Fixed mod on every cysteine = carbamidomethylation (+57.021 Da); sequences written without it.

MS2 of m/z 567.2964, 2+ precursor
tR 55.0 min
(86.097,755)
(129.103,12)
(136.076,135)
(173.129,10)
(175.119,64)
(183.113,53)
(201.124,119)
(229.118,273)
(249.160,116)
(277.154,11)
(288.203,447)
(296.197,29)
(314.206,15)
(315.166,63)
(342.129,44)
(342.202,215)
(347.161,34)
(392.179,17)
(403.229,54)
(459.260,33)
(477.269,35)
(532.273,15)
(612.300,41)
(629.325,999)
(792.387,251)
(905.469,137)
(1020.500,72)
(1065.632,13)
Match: LDLYPEDLR
Confidence: near certain
Theoretical neutral mass: 1132.5764 Da; Error: +1.6 ppm; Matched intensity: 95%; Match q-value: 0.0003; Neutral mass: 1132.578 Da; Cleavage: one end was not made by the enzyme; Order not shown by the fragments: none
Annotated peaks: 175.119 (y1), 288.203 (y2), 403.229 (y3), 532.273 (y4), 629.325 (y5), 315.166 (y5++), 792.387 (y6), 905.469 (y7), 1020.500 (y8), 229.118 (b2), 342.202 (b3), 612.300 (y5-NH3), 201.124 (a2), 314.206 (a3), 249.160 (int LY-CO), 277.154 (int LY), 342.129 (int PED), 392.179 (int DLY), 86.097 (immonium L/I), 136.076 (immonium Y)

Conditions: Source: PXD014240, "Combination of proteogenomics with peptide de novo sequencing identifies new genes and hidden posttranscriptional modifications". This sample is of Sordaria macrospora origin. Sample conditions: strain: R19027 (wild type); genotype: wild type; genome: PRJNA391581; material: mycelium; time: 7 days; medium: BMM liquid medium; method: trypsin digestion, pH 8. The digest was prepared with trypsin.